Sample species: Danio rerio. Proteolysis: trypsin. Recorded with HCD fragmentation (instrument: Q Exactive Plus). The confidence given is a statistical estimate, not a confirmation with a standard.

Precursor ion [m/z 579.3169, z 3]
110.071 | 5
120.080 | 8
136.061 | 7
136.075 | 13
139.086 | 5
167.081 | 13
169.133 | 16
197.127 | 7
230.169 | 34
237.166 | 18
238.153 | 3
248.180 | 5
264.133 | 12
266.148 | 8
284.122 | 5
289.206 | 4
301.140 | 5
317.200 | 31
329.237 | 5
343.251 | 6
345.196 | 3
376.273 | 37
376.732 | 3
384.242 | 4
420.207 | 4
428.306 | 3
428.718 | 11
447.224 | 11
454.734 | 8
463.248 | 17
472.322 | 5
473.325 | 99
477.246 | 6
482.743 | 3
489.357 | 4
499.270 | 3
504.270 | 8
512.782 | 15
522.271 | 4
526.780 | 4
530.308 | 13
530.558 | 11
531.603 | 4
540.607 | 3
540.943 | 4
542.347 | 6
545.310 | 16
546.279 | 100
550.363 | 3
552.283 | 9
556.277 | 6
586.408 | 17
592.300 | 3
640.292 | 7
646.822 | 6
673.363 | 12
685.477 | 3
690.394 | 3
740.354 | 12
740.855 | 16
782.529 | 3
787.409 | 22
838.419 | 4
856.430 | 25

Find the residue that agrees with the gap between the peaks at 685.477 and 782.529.
The spacing of 97.052 matches proline (P), whose residue mass is 97.053.

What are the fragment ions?
376.273: y1
473.325: y2
237.166: y2(2+)
586.408: y3
685.477: y4
782.529: y5
343.251: b1
545.310: b3
673.363: b4
787.409: b5
856.430: b6-H3PO4
230.169: cleaved tag

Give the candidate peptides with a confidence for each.
(+229.16)-ISDQNS(+79.97)PVLPK(+229.16) (firm)